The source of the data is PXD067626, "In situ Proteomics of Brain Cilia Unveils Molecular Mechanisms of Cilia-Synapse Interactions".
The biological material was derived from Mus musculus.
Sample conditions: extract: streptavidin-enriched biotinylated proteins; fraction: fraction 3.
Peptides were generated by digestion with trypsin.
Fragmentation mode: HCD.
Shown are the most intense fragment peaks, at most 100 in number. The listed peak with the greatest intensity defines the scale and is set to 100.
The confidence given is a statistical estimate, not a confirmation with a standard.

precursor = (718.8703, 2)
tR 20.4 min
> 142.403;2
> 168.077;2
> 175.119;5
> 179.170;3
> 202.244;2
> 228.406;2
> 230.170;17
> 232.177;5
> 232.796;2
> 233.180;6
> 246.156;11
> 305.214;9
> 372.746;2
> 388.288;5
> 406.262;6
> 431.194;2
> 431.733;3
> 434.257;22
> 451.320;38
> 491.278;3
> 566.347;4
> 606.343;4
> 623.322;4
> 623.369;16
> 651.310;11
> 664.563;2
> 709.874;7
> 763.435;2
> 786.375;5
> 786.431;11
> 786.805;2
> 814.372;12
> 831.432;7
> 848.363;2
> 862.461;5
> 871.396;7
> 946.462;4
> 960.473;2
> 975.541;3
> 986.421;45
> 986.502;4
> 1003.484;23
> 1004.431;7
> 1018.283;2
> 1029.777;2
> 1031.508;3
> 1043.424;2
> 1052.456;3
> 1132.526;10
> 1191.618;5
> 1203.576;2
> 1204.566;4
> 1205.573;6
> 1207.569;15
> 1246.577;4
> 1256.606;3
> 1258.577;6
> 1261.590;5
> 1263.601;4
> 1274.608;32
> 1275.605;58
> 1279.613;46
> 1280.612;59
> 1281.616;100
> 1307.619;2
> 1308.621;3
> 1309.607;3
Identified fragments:
305.214 → tag ion
406.262 → a1
434.257 → b1
451.320 → y1
491.278 → b2
566.347 → y2
606.343 → y3-17
623.369 → y3
651.310 → b3
786.375 → a4
786.431 → y4
814.372 → b4
871.396 → b5
946.462 → y5
986.421 → b6
1003.484 → y6
Best hit: (tmtpro)-EGC(cam)YGDK(tmtpro)
Reliability: near certain, 99%
Modified residues: a TMTpro tag on the N-terminus, carbamidomethylation on C3 and a TMTpro tag on K7; Chemical formula: C49[13C]14H99N11[15N]4O20S; Theoretical neutral mass: 1435.7263 Da; Error: -0.1 ppm; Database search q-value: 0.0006; Protein match: Aggrecan core protein (Acan, Q61282); Residues: 218-224; Protein's organism: Mus musculus; Residues the ladder does not order: none